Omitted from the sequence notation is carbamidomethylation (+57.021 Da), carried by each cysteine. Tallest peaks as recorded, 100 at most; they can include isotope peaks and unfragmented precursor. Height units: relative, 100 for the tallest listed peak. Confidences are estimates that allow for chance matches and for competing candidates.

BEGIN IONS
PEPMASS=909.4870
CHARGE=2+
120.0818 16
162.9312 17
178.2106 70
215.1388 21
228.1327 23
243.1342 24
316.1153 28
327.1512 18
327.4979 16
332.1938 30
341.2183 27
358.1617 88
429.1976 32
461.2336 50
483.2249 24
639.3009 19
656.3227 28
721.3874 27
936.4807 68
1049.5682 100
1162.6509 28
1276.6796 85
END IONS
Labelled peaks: 120.0818 = imm F | 215.1388 = a2 | 228.1327 = internal LN | 243.1342 = b2 | 316.1153 = internal EDA | 332.1938 = y3 | 341.2183 = internal LNL | 358.1617 = b3 | 429.1976 = b4 | 461.2336 = y4 | 639.3009 = b6-NH3 | 656.3227 = b6 | 721.3874 = y6 | 936.4807 = y8 | 1049.5682 = y9 | 1162.6509 = y10 | 1276.6796 = y11
Peptide call: IEDALNLLNTFLEGQK, confident
Modified residues: none
Formula: C81H132N20O27
Precursor error: +1.3 ppm
Intensity explained: 83%
Bond coverage: 10 of 15
Organism: Trichoplusia ni
Order taken from the database: I1-E2, N9-T10, F11-L12, G14-K16

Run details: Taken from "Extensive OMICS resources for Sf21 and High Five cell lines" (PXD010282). Organisms in this study: Spodoptera frugiperda and Trichoplusia ni. Experimental condition: strain: High Five; material: cells; extract: tryptic peptides, high pH reversed-phase prefractionated; method: MaxQuant Andromeda peak list, HCD FTMS. Digested with trypsin. Fragments with a clear isotope pattern were recalculated as singly charged ions.